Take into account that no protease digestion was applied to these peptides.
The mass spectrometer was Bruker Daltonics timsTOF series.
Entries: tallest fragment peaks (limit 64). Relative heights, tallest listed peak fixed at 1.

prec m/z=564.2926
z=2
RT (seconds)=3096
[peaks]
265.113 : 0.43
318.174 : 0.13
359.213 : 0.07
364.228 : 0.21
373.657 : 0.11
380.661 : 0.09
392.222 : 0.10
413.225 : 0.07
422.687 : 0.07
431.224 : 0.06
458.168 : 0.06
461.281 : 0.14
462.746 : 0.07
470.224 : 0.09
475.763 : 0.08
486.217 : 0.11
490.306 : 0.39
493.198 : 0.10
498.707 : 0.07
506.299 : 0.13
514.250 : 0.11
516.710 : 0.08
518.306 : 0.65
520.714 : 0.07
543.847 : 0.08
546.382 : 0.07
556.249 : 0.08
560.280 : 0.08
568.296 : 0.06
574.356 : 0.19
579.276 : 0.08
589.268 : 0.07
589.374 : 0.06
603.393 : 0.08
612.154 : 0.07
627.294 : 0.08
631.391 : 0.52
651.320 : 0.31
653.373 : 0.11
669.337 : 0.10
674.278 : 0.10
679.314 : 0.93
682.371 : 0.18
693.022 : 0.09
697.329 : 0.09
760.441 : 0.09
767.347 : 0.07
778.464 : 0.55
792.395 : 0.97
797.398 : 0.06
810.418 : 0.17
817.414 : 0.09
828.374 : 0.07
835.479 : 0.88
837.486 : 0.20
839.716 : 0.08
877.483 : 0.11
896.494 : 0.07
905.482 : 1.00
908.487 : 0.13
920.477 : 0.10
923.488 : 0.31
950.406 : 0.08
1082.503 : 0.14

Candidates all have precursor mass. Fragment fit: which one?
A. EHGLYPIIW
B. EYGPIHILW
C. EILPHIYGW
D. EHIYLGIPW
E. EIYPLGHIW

EYGPIHILW, option B.

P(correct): 0.99
Assignments:
a2 265.11
y2 318.17
int IHI 364.23
int YGPI 431.22
int PIHI 461.28
b5 560.28
a6 669.34
b6-H2O 679.31
b6 697.33
y6 778.46
b7-H2O 792.40
b7 810.42
y7 835.48
b8-H2O 905.48
b8 923.49